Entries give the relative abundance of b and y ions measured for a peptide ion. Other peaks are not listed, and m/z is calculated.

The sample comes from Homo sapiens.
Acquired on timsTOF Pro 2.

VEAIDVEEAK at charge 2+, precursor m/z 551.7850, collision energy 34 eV
218.150 : 446 = y2; 229.118 : 357 = b2;
300.155 : 718 = b3; 347.193 : 535 = y3;
476.235 : 384 = y4; 528.266 : 303 = b5;
575.304 : 384 = y5; 690.330 : 526 = y6;
803.415 : 468 = y7; 874.452 : 999 = y8;
1003.494 : 892 = y9

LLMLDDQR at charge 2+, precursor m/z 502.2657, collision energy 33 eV
227.175 : 828 = b2; 303.178 : 999 = y2;
418.204 : 284 = y3; 533.231 : 230 = y4;
646.315 : 266 = y5; 777.356 : 502 = y6;
890.440 : 455 = y7

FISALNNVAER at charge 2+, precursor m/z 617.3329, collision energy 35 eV
261.160 : 717 = b2; 348.192 : 999 = b3;
375.199 : 767 = y3; 419.229 : 858 = b4;
474.267 : 424 = y4; 588.310 : 686 = y5;
702.353 : 454 = y6; 815.437 : 767 = y7;
886.474 : 252 = y8; 973.506 : 777 = y9;
1086.590 : 626 = y10

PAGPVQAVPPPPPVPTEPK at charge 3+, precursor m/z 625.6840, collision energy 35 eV
226.119 : 419 = b3; 244.166 : 999 = y2;
422.240 : 758 = b5; 432.745 : 616 = y8^2;
474.256 : 562 = y4; 481.271 : 589 = y9^2;
529.798 : 803 = y10^2; 550.298 : 464 = b6;
571.309 : 571 = y5; 578.324 : 651 = y11^2;
621.336 : 963 = b7; 670.377 : 410 = y6;
720.404 : 606 = b8; 767.430 : 500 = y7;
817.457 : 384 = b9; 864.483 : 714 = y8;
961.535 : 294 = y9; 1058.588 : 384 = y10;
1155.641 : 170 = y11

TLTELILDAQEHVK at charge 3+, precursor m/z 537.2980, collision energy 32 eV
316.187 : 956 = b3; 383.240 : 849 = y3;
512.283 : 634 = y4; 526.790 : 666 = y9^2;
558.313 : 548 = b5; 640.341 : 999 = y5;
711.378 : 859 = y6; 826.405 : 419 = y7;
939.489 : 666 = y8; 1052.573 : 892 = y9

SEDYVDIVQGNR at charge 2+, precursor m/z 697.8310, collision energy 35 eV
217.082 : 594 = b2; 332.109 : 517 = b3;
346.183 : 511 = y3; 474.242 : 223 = y4;
495.172 : 253 = b4; 573.310 : 670 = y5;
686.394 : 599 = y6; 709.268 : 212 = b6;
801.421 : 999 = y7; 822.352 : 676 = b7;
900.490 : 711 = y8; 1063.553 : 112 = y9;
1178.580 : 253 = y10

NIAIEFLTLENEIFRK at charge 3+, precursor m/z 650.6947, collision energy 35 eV
450.282 : 423 = y3; 524.793 : 999 = y8^2;
563.366 : 369 = y4; 575.317 : 676 = y9^2;
705.393 : 538 = y11^2; 806.452 : 307 = y6;
861.975 : 330 = y14^2; 935.495 : 169 = y7;
1048.579 : 492 = y8; 1149.626 : 177 = y9;
1262.710 : 154 = y10; 1409.779 : 192 = y11